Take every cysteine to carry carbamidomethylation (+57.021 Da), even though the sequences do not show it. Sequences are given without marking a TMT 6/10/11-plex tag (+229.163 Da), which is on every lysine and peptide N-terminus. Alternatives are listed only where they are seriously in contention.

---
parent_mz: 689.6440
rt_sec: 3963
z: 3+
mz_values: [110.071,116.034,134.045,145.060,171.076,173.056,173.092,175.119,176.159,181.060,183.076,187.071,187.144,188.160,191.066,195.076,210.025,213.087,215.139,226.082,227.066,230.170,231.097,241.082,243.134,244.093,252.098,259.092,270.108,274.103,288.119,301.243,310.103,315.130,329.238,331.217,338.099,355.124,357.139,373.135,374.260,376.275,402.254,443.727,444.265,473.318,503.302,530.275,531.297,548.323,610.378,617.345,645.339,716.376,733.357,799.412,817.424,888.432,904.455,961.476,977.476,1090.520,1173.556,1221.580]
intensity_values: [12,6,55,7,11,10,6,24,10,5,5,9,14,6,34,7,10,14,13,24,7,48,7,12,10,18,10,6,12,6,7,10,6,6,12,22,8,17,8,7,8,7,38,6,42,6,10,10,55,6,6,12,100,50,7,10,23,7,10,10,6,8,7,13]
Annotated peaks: y1 +D at 134.05, y2 +G at 191.07, b1 +T at 331.22, b2 +A at 402.25, b3 +E at 531.30, b4 +N at 645.34, b5 +A at 716.38, b6 +T at 817.42, b7 +S at 904.46, b8 +G at 961.48, b9 +E at 1090.52, y1-H2O at 116.03, y2-H2O at 173.06, y3-H2O at 244.09, y4-H2O at 373.14, b6-H2O at 799.41, b10-H2O at 1173.56, a2 at 374.26, a3 at 503.30, a4 at 617.35, SG internal at 145.06, AT internal at 173.09, GE internal at 187.07, TL-CO internal at 187.14, ET-H2O internal at 213.09, TL internal at 215.14, ET internal at 231.10, EE-H2O internal at 241.08, LE internal at 243.13, EE internal at 259.09, GET-H2O internal at 270.11, SGE internal at 274.10, GET internal at 288.12, AEN internal at 315.13, intact tag at 230.17
Top candidate: TAENATSGETLEENEAGD
Est. probability: 99%
Alternative assignments: none in contention
PTMs: only the fixed ones
Molecular formula: C79[13C]4H132N21[15N]O39
Calculated monoisotopic mass: 2065.9127 Da
Mass error: -1.2 ppm
Organism: Homo sapiens
Observed mass: 2065.910 Da
Residues whose order the peaks leave open: T10-A16

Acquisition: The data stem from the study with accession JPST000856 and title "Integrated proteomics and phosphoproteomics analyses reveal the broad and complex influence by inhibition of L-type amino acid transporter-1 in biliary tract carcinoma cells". The analysed material came from Homo sapiens. Recorded for this sample: strain: KKU-100; material: biliary tract cancer cells; extract: whole proteome. Digestion enzyme: trypsin. The peptides were measured on Q Exactive.